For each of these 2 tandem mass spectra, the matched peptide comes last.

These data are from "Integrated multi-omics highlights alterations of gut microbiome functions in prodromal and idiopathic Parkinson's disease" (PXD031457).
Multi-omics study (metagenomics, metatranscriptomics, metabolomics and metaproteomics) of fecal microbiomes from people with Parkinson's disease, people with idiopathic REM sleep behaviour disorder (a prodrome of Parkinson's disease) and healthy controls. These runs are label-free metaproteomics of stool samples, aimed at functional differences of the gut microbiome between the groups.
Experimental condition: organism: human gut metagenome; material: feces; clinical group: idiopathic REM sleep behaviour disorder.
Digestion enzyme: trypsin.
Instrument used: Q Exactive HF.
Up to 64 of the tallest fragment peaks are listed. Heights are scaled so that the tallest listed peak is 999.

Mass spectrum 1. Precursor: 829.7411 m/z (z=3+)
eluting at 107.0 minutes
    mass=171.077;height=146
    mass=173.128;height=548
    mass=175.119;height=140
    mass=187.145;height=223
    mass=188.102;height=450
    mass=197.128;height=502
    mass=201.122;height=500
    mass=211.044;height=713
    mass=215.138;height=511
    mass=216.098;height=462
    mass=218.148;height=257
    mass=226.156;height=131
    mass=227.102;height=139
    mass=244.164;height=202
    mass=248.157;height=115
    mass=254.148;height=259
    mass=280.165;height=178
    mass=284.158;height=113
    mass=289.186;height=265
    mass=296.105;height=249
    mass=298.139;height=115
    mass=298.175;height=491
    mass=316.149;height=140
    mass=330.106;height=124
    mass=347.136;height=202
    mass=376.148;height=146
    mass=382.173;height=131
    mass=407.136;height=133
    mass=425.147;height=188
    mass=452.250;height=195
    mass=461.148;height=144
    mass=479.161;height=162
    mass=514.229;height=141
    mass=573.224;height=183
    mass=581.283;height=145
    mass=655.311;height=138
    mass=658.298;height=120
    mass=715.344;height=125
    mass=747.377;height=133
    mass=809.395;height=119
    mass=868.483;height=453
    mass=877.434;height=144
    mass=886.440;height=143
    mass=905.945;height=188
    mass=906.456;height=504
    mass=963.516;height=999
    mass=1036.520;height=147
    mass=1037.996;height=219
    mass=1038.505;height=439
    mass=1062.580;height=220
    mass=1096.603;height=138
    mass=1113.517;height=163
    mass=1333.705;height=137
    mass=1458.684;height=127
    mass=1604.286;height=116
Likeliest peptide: NTPVTYGPYDVDKNIDIEYAAK at M+1
Posterior probability: 99%
Peak assignments: a2 188.10, y2-NH3 201.12, b2 216.10, y2 218.15, int TPV-H2O 280.17, y3 289.19, int TPV 298.18, int PYD 376.15, y4 452.25, y5 581.28, b7-H2O 715.34, y13++ 747.38, y7 809.40, y15++ 877.43, y16++ 905.95, y9 1036.52, y18++ 1038.00, y18++ M+1 1038.51

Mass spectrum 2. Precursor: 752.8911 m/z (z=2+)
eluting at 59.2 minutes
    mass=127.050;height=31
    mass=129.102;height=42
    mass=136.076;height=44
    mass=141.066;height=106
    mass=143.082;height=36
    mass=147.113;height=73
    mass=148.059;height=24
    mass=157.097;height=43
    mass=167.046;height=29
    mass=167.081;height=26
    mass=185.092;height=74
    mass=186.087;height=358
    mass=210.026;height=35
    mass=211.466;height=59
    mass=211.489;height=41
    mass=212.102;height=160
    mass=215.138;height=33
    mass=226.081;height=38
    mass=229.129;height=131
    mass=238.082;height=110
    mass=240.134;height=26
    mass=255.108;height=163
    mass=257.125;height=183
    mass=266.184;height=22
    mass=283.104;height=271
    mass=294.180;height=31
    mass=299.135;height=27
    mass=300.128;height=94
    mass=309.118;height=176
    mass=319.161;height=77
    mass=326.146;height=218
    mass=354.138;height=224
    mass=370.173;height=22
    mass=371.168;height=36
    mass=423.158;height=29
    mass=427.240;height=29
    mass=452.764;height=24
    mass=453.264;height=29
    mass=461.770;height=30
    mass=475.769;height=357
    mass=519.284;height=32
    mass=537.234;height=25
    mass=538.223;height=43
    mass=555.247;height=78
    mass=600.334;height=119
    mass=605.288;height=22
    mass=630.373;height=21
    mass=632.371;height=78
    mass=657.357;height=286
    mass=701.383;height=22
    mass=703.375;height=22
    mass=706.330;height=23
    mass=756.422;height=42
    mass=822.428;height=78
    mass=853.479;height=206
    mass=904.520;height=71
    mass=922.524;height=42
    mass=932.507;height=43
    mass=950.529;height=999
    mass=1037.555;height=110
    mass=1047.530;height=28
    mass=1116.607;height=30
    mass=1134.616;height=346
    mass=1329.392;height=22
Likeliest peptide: GGAANPSPPVGPALGS(fo)K
Posterior probability: 90%
Peak assignments: y1-H2O 129.10, int AA 143.08, y1 147.11, int VG 157.10, int PS-H2O 167.08, int PS 185.09, b3 186.09, int NP 212.10, a4 229.13, b4 257.13, int PPV 294.18, int NPS 299.14, y3 319.16, b5-NH3 354.14, int ANPS 370.17, b5 371.17, y9++ 427.24, y10++ 475.77, y11++ 519.28, b7-H2O 537.23, b7-NH3 538.22, b7 555.25, y6 600.33, y7 657.36, y8 756.42, y9 853.48, y10 950.53, y11 1037.56, y12-H2O 1116.61, y12 1134.62